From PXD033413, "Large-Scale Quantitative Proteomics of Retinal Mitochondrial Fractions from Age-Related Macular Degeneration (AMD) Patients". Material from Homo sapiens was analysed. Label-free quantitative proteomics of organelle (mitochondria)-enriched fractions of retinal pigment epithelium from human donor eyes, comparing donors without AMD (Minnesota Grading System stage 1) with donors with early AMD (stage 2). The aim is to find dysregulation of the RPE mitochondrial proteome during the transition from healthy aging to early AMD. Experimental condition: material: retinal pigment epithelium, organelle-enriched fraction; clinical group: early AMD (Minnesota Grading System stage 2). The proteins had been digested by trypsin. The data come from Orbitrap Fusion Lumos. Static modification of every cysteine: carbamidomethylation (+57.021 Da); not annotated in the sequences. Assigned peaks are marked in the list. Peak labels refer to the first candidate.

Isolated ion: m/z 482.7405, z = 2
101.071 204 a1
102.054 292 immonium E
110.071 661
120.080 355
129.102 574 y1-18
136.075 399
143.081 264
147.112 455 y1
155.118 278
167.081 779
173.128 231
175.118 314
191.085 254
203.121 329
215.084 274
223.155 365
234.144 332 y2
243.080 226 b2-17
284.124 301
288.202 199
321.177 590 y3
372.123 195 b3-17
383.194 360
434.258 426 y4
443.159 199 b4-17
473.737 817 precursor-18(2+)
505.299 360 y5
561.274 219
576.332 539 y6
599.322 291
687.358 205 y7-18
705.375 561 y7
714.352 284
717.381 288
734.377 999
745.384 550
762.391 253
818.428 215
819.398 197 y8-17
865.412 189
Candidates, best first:
- QMEAALSSK: firm, 99%
Formula: C39H69N11O15S
Calculated monoisotopic mass: 963.4695 Da
Mass error: -3.2 ppm
Matched intensity: 42%
Cleavages seen: 7 of 8
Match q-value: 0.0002
Protein: Mitochondrial peptide methionine sulfoxide reductase (MSRA, Q9UJ68)
Precursor neutral mass: 963.466 Da